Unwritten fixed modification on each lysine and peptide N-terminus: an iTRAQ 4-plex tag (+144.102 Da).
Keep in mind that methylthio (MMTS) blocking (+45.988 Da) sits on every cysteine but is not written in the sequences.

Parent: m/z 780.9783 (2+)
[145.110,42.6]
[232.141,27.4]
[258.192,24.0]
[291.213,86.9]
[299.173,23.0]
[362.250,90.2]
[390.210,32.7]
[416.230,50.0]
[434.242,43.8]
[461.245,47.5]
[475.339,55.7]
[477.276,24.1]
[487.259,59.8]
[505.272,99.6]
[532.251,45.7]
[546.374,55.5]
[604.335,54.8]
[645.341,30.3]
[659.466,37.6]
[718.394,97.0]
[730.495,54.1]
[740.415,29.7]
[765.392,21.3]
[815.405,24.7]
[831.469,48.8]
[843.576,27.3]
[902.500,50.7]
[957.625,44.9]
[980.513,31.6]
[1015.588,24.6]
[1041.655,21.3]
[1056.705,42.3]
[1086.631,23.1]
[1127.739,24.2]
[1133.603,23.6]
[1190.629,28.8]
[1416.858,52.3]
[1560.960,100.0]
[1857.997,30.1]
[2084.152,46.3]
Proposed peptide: STTAVNLALALAK
Probability: 99%
Lower-ranked matches: none
PTMs: only the fixed ones | Elemental formula: C64[13C]6H125N17[15N]2O20 | Precursor error: -4.5 ppm | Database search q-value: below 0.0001 | Order taken from the database: none
Peak annotations: tag ion 145.110; b1 232.141; y1 291.213; internal-NLA 299.173; y2 362.250; b3-H2O 416.230; b3 434.242; y3 475.339; a4 477.276; b4-H2O 487.259; b4 505.272; y4 546.374; b5 604.335; y5 659.466; b6 718.394; y6 730.495; b7 831.469; y7 843.576; b8 902.500; y8 957.625; b9 1015.588; y9 1056.705; b10 1086.631; y10 1127.739; precursor 1560.960

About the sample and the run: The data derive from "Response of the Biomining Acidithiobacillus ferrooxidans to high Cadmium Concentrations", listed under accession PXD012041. Biological source: Acidithiobacillus ferrooxidans ATCC 53993. Sample details: strain: ATCC 53993; material: cells; itraq mix: control (114), adapted to 100 mM CdSO4 (115), 60 min shock in 75 mM CdSO4 (116). The peptides result from digestion with trypsin. Instrument for these spectra: TripleTOF 5600.